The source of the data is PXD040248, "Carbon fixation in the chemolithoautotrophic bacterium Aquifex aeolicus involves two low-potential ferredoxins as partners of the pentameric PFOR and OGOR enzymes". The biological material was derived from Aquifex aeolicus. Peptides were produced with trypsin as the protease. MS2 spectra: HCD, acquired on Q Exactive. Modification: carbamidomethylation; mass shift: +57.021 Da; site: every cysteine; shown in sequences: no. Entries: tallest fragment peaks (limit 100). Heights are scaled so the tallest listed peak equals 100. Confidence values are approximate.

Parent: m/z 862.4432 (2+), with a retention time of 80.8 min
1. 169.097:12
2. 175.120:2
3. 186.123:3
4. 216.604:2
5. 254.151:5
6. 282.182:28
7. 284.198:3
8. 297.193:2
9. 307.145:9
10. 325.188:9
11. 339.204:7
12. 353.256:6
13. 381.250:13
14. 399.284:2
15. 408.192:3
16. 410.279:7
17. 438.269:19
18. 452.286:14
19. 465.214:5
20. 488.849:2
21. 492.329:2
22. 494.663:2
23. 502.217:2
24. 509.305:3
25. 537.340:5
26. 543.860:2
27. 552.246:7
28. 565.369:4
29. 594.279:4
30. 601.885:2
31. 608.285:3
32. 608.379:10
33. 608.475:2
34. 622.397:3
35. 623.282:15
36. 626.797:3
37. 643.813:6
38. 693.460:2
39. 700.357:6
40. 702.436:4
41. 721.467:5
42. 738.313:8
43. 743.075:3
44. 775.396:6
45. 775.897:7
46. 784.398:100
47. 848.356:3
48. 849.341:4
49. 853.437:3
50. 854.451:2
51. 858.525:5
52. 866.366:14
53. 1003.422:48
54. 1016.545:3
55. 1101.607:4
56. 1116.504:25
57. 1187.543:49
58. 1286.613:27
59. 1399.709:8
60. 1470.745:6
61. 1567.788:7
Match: GVPALVAIHQDASGTCK, almost certain, 99%
Modifications: only the fixed ones | Monoisotopic mass: 1722.8723 Da | Precursor mass error: -0.3 ppm | Explained intensity: 89% | Cleavages seen: 14 of 16 | Taxon: Aquifex aeolicus | Measured neutral mass: 1722.872 Da
Ions assigned: y2 at 307.145 | y3 at 408.192 | y4 at 465.214 | y5 at 552.246 | y6 at 623.282 | y7 at 738.313 | y8 at 866.366 | y9 at 1003.422 | y9++ at 502.217 | y10 at 1116.504 | y11 at 1187.543 | y11++ at 594.279 | y12 at 1286.613 | y12++ at 643.813 | y13 at 1399.709 | y13++ at 700.357 | y14 at 1470.745 | y15 at 1567.788 | y15++ at 784.398 | b3 at 254.151 | b4 at 325.188 | b5 at 438.269 | b6 at 537.340 | b7 at 608.379 | b8 at 721.467 | b9 at 858.525 | b11 at 1101.607 | y8-H2O at 848.356 | y8-NH3 at 849.341 | y15-H2O++ at 775.396 | y15-NH3++ at 775.897 | a4 at 297.193 | a5 at 410.279 | prec-H2O++ at 853.437 | internal PA at 169.097 | internal PAL at 282.182 | internal ALV at 284.198 | internal VPAL at 381.250 | internal PALVA at 452.286 | internal PALVAI at 565.369